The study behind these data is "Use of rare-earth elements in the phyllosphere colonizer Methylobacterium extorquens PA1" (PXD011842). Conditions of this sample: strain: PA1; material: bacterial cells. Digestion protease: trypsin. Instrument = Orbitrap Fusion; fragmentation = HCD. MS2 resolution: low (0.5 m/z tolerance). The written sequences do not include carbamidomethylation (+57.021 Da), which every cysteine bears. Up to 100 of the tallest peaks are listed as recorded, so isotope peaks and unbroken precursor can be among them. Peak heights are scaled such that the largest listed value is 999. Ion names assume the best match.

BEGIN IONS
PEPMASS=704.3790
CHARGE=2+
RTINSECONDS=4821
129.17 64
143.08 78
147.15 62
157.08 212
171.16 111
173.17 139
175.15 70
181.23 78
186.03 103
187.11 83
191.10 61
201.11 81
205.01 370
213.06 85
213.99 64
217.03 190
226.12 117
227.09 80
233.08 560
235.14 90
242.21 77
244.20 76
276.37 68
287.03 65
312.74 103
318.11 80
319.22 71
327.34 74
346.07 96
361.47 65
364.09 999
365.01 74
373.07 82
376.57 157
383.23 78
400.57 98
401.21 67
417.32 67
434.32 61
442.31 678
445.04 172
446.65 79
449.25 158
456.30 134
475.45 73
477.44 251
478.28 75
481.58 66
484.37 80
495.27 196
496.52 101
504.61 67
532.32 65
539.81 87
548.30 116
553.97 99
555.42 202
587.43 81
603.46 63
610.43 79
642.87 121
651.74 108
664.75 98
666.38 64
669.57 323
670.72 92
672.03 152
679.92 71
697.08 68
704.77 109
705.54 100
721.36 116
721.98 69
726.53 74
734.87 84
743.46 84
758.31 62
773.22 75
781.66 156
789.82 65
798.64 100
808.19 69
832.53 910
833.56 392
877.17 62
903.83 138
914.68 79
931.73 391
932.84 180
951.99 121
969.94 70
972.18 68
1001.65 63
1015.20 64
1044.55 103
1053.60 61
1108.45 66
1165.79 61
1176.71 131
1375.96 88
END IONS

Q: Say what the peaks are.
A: {"364.09": "b3", "832.53": "y7", "442.31": "y4", "233.08": "b2", "833.56": "y7 13C", "931.73": "y8", "205.01": "a2", "669.57": "y6", "477.44": "b4", "157.08": "y1-H2O", "555.42": "y5", "932.84": "y8 13C", "449.25": "a4", "721.36": "b6-H2O", "548.30": "a5", "1044.55": "y9", "346.07": "b3-H2O", "670.72": "y6 13C", "914.68": "y8-NH3", "478.28": "b4 13C", "327.34": "y3-H2O", "365.01": "b3 13C", "175.15": "y1"}

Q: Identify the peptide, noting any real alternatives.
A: TMMLVYNLPAVR
Probability correct: 0.99
Other possibilities: nothing close

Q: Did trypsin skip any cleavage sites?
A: None were missed.

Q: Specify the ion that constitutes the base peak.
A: Ion b3 is the peak at m/z 364.09: the first 3 residues (TMM), charge 1+.

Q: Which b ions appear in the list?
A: b2, b3 and b4.

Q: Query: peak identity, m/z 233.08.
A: The annotation at m/z 233.08 is b2, which stands for the first 2 residues (TM), charge 1+.